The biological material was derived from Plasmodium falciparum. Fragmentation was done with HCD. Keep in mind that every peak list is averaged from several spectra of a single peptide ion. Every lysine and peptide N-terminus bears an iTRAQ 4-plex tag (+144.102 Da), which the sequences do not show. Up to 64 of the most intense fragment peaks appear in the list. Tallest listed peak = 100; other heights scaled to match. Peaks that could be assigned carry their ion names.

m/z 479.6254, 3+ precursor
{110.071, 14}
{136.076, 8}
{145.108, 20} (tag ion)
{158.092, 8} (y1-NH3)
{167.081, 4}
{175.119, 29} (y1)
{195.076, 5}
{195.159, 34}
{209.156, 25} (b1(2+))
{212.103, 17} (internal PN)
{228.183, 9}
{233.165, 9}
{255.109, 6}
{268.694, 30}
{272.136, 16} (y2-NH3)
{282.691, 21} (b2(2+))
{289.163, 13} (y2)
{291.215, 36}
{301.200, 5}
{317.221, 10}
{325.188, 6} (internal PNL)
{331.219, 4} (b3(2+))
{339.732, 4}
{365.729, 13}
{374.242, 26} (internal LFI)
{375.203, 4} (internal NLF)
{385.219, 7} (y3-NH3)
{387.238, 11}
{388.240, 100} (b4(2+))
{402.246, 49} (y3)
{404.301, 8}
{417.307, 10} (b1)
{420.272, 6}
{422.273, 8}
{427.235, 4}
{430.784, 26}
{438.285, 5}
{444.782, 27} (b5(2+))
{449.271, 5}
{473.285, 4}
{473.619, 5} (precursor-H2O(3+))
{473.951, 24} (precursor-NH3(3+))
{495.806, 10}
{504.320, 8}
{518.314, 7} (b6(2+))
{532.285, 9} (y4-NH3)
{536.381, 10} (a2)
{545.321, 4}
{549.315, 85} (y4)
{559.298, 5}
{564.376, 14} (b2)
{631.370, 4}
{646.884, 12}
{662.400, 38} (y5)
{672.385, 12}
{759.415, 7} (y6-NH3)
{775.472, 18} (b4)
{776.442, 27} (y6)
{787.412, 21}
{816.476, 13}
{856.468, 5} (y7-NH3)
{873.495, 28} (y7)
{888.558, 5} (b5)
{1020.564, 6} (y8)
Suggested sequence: KFPNLFINR
Probability correct: 99%
Elemental formula: C63[13C]6H109N17[15N]2O14
Theoretical neutral mass: 1435.8543 Da
Backbone bonds with an ion: 8 of 8